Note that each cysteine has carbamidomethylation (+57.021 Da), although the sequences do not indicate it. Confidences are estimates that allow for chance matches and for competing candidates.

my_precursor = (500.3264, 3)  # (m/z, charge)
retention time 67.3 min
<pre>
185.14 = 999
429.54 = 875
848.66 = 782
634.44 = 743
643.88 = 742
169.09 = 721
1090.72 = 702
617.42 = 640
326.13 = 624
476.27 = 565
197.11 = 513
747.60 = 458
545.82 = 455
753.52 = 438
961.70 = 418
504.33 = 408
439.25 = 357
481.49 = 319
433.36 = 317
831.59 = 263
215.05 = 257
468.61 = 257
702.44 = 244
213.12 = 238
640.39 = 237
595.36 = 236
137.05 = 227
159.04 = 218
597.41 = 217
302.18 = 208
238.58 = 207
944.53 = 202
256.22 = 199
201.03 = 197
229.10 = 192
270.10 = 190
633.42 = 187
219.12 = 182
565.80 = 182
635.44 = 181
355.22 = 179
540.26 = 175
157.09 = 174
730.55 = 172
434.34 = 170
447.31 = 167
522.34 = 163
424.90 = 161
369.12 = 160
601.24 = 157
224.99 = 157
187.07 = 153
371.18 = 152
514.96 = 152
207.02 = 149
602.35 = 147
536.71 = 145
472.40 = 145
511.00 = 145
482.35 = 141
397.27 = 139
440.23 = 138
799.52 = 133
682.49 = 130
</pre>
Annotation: 185.14 y1; 434.34 y3; 634.44 y5; 747.60 y6; 848.66 y7; 424.90 y7 2+; 961.70 y8; 481.49 y8 2+; 1090.72 y9; 545.82 y9 2+; 595.36 y10 2+; 643.88 y11 2+; 213.12 b2; 326.13 b6 2+; 433.36 b8 2+; 617.42 y5-NH3; 730.55 y6-NH3; 831.59 y7-NH3; 633.42 b6-H2O; 635.44 y5 13C
Peptide call: IVPVEITISLLK[Label:13C(6)15N(2)]R[Label:13C(6)15N(4)] (confidence 0.99)
Monoisotopic mass: 1497.9613 Da
Precursor mass error: -2.6 ppm
Share of listed intensity explained: 46%
From protein: UMP-CMP kinase (CMPK1, P30085)
Position in protein: 62-74
Species: Homo sapiens
Neutral mass: 1497.957 Da

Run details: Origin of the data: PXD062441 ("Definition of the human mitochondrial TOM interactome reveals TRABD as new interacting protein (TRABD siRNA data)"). The sample was taken from Homo sapiens. Sample details: strain: HEK293 Flp-In T-REx; material: whole cell lysate; medium: SILAC DMEM high glucose with 10% dialyzed FBS; time: 72 h after siRNA transfection; silac mix: TRABD siRNA versus non-targeting siRNA. Peptides were generated by digestion with trypsin. Measured on Orbitrap Ascend (HCD). Expect fragment mass errors of up to 0.5 m/z.